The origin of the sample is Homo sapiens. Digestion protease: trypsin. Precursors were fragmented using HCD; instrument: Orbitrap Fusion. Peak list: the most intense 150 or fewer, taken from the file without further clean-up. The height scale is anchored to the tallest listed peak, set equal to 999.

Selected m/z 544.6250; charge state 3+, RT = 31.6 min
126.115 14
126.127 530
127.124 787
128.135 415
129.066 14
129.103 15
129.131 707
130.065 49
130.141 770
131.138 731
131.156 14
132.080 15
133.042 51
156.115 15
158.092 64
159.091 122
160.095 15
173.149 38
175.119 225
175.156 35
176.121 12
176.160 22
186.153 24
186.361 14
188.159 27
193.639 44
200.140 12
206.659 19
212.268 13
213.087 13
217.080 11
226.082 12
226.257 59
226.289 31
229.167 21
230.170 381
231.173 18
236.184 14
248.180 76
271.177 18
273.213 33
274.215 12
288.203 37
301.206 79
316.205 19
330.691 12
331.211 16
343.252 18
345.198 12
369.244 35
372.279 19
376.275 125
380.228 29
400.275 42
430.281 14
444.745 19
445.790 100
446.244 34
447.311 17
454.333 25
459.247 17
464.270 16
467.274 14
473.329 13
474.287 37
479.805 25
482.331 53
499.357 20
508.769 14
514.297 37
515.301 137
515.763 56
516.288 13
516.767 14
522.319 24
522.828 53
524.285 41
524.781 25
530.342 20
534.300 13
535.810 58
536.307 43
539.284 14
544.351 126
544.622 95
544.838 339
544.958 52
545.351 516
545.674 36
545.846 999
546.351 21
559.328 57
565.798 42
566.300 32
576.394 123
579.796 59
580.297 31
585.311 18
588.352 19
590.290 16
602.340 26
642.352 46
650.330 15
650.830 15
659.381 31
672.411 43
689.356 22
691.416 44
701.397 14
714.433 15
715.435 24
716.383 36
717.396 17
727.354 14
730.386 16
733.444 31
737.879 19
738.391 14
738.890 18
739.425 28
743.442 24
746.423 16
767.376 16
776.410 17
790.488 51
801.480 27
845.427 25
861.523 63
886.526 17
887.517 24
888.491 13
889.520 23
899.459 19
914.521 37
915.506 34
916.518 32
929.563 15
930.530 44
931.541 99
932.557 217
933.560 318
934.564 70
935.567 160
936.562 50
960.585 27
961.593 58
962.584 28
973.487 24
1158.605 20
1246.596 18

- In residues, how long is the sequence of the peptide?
  10 residues long.

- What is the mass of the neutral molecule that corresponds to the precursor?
  1630.853 Da, i.e. (m/z − 1.00728) × 3.

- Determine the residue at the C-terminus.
  R, arginine.

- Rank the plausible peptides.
  [TMT6plex]-RLC[Carbamidomethyl]QENQWLR - 99%

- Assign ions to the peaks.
  175.119 → y1
288.203 → y2
474.287 → y3
602.340 → y4
716.383 → y5
845.427 → y6
973.487 → y7
1246.596 → y9
193.639 → b1^2
499.357 → b2
659.381 → b3
515.763 → b6^2
579.796 → b7^2
158.092 → y1-17
271.177 → y2-17
585.311 → y4-17
482.331 → b2-17
642.352 → b3-17
899.459 → b5-17
544.622 → precursor^3
133.042 → imm(C(cam))
159.091 → imm(W)
230.170 → cleaved tag
126.115 → reporter ion
126.127 → reporter ion
127.124 → reporter ion
128.135 → reporter ion
129.131 → reporter ion
130.141 → reporter ion
131.138 → reporter ion
160.095 → imm(W) iso1
176.121 → y1 iso1
231.173 → cleaved tag iso1
544.958 → precursor^3 iso1
580.297 → b7^2 iso1

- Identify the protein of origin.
  Kinesin light chain 1 (KLC1, Q07866), residues 112 to 121 (not unique: other genes encoding it, 1).

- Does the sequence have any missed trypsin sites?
  Cleavage did not occur after R1; the total is 1.

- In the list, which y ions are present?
  y1, y2, y3, y4, y5, y6, y7 and y9.

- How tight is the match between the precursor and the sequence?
  Computed m/z 544.6261, giving -2.0 ppm error.